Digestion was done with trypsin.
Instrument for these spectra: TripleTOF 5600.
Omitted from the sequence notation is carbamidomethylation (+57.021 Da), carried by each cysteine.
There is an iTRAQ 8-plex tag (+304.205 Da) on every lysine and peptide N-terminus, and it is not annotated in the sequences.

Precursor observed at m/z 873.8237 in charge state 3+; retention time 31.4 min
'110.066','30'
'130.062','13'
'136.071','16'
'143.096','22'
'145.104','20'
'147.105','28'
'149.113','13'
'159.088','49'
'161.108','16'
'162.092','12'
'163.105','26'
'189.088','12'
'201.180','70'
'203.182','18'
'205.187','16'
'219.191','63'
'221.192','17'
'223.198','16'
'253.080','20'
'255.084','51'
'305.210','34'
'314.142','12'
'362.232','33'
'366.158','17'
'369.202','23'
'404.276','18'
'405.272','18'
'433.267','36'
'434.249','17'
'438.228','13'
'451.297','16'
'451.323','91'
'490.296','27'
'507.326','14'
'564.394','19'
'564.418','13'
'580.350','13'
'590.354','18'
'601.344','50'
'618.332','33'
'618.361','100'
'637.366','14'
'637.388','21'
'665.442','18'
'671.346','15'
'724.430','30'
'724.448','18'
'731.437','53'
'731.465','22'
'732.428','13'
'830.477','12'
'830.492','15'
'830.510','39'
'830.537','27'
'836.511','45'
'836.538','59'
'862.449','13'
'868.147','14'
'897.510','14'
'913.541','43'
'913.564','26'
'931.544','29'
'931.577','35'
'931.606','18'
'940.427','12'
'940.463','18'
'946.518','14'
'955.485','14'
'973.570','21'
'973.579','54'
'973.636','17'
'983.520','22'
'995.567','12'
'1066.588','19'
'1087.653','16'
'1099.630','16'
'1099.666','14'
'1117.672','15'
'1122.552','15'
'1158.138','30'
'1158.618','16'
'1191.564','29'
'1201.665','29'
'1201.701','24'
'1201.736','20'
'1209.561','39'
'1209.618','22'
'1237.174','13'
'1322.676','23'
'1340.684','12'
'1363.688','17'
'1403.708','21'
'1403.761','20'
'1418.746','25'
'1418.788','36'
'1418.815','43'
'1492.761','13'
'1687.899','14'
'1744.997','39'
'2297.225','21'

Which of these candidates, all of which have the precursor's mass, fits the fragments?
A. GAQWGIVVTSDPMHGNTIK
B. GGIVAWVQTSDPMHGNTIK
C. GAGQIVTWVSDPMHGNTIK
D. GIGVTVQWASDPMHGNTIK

Option: C; peptide: GAGQIVTWVSDPMHGNTIK.

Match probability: 0.99
Ion assignments: cleaved tag = 305.210 | b1 = 362.232 | int. PMH = 366.158 | a2 = 405.272 | b2 = 433.267 | y1 = 451.323 | b3 = 490.296 | y2 = 564.394 | a4 = 590.354 | y8 2+ = 601.344 | b4 = 618.361 | y3 = 665.442 | b5 = 731.437 | b6 = 830.510 | y5 = 836.511 | precursor-NH3 3+ = 868.147 | b7-H2O = 913.541 | b7 = 931.544 | y6 = 973.570 | b8-H2O = 1099.630 | y8 = 1201.665 | y10 = 1403.708 | b11 = 1418.746